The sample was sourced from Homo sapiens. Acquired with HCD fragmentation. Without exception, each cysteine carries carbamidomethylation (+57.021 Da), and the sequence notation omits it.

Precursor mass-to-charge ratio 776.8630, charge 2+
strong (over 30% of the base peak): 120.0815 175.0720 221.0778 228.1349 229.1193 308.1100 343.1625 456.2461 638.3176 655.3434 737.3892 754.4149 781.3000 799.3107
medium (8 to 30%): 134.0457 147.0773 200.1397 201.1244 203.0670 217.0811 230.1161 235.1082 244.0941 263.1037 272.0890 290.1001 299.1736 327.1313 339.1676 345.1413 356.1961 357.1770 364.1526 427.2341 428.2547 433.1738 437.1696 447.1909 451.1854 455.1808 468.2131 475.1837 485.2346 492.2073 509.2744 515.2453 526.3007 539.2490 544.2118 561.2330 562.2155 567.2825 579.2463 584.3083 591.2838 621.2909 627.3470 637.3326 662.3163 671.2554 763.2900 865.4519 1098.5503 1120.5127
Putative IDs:
* VENLQAVQTDFSSD 99%
Modifications: none | Error: +4.0 ppm | Cleavages seen: 11 of 13 | Taxon: Homo sapiens | Neutral mass: 1551.711 Da | Residues the ladder does not order: V1-E2, T9-D10
Assignments:
221.08	y2
120.08	immonium F
343.16	b3
737.39	b7-NH3
655.34	b6
638.32	b6-NH3
175.07	internal SS
308.11	y3
229.12	b2
754.41	b7
456.25	b4
799.31	y7
228.13	internal NL
781.30	y7-H2O
345.14	internal QTD
428.25	a4
584.31	b5
299.17	internal QAV
134.05	y1
492.21	internal QTDF
203.07	y2-H2O
290.10	y3-H2O
356.20	internal NLQ
567.28	b5-NH3
235.11	internal FS
364.15	internal TDF
427.23	internal NLQA
671.26	y6
201.12	a2
217.08	internal TD
339.17	internal ENL-H2O
357.18	internal ENL
147.08	internal SS-CO
455.18	y4
637.33	b6-H2O
485.23	internal ENLQ
627.35	a6
263.10	internal DF
200.14	internal NL-CO
451.19	internal TDFS
865.45	b8-NH3
244.09	internal EN
230.12	internal QT
1098.55	b10
437.17	y4-H2O
327.13	internal QTD-H2O